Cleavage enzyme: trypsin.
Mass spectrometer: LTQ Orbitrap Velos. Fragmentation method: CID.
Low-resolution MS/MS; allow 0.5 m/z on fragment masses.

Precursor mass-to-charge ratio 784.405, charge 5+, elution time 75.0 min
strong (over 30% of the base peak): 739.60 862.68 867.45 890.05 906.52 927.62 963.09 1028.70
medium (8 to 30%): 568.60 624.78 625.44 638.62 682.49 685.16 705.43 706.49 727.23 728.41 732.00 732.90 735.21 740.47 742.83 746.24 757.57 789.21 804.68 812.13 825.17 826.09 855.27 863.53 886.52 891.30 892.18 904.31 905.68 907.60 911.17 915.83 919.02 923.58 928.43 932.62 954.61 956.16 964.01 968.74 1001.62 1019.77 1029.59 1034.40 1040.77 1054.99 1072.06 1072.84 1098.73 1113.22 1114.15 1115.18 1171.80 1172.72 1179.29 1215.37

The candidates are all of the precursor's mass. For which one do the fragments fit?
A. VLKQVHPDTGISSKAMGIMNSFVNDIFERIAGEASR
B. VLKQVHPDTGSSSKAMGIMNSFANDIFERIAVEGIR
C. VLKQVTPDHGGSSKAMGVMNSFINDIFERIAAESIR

Option A.

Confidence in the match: high, 99%
Interpreted peaks: 739.60 -> y(13)++; 862.68 -> y(15)++ +FV; 963.09 -> y(17)++ +NS; 1028.70 -> y(18)++ +M; 1179.29 -> y(21)++ +MGI; 705.43 -> b(6); 1171.80 -> b(22)++; 706.49 -> b(6) iso1